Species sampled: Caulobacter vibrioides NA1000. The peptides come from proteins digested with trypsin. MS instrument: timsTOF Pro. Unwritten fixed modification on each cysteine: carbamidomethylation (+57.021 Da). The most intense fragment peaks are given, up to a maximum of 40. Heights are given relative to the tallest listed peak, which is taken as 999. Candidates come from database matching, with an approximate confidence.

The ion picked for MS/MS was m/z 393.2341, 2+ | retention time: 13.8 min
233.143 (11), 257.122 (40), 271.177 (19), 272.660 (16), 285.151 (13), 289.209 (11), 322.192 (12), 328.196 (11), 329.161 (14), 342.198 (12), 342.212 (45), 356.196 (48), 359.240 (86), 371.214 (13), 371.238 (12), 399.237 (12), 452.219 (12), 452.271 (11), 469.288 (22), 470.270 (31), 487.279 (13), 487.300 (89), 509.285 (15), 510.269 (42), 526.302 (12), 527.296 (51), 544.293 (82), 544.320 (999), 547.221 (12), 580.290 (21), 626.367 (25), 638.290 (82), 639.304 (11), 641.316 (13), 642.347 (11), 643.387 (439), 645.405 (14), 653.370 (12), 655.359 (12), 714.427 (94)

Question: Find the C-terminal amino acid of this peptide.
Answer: Residue: arginine (R).

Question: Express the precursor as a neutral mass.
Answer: The expression (m/z − 1.00728) × 2 evaluates to 784.454 Da.

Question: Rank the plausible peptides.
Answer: AAVGQAIR (prob. 99%)

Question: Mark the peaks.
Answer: 257.12 [GQA internal]; 271.18 [y_2-NH3+]; 272.66 [y_5++]; 342.21 [y_3-NH3+]; 356.20 [AVGQ internal]; 359.24 [y_3+]; 469.29 [y_4-H2O+]; 470.27 [y_4-NH3+]; 487.30 [y_4+]; 527.30 [y_5-NH3+]; 544.32 [y_5+]; 626.37 [y_6-NH3+]; 643.39 [y_6+]; 714.43 [y_7+]

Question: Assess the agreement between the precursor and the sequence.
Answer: Expected m/z 393.2350; deviation -2.4 ppm.

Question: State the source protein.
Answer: Bifunctional protein PutA (putA, A0A0H3C5Q1), residues 157 to 164.

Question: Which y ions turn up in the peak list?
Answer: y3, y4, y5, y6 and y7.